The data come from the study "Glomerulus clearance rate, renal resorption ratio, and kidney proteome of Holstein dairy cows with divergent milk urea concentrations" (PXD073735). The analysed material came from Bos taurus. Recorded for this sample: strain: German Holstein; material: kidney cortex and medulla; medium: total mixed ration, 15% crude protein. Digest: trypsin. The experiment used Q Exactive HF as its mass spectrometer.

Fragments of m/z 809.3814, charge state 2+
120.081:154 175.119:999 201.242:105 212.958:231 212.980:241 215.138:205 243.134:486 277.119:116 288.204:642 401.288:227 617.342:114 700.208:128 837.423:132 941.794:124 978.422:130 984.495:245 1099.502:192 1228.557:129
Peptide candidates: {"IEFEDFREC[Trioxidation]LLR": "85%"}
Mods: trioxidation on C9
Elemental formula: C70H108N18O24S
Monoisotopic mass: 1616.7505 Da
Precursor mass error: -1.4 ppm
Share of listed intensity explained: 72%
Bonds covered: 7 of 11
Ion assignments:
m/z 120.081: imm. F
m/z 175.119: y(1)
m/z 215.138: a(2)
m/z 243.134: b(2)
m/z 277.119: internal EF
m/z 288.204: y(2)
m/z 401.288: y(3)
m/z 837.423: y(6)
m/z 984.495: y(7)
m/z 1228.557: y(9)